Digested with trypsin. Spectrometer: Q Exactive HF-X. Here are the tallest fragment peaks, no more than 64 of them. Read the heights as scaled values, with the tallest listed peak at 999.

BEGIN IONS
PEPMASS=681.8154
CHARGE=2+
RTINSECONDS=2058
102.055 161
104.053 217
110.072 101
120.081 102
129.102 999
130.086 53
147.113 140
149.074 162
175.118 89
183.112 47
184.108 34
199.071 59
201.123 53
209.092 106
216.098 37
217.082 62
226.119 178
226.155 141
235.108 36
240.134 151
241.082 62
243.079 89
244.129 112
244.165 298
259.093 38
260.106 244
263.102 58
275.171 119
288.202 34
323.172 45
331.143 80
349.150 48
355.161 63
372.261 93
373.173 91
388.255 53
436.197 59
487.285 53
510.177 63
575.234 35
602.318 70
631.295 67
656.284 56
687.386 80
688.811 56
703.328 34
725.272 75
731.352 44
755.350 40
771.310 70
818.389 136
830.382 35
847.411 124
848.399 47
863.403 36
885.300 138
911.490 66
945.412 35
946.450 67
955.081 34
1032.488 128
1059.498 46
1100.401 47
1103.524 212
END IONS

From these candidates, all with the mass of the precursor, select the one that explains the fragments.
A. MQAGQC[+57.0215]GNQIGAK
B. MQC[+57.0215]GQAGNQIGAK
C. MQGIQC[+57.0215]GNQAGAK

Choose A, MQAGQC[+57.0215]GNQIGAK. Per candidate, the matched b and y ions number 8 for A, 6 for B and 5 for C.

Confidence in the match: secure, 99%
Peaks accounted for: y1-H2O (129.102), b2 (260.106), Imm-M (104.053), y11 (1103.524), y1 (147.113), y10 (1032.488), y8 (847.411), y3 (275.171), b2-NH3 (243.079), b3 (331.143), y2-NH3 (201.123), y1-NH3 (130.086), y4 (388.255), y8-NH3 (830.382)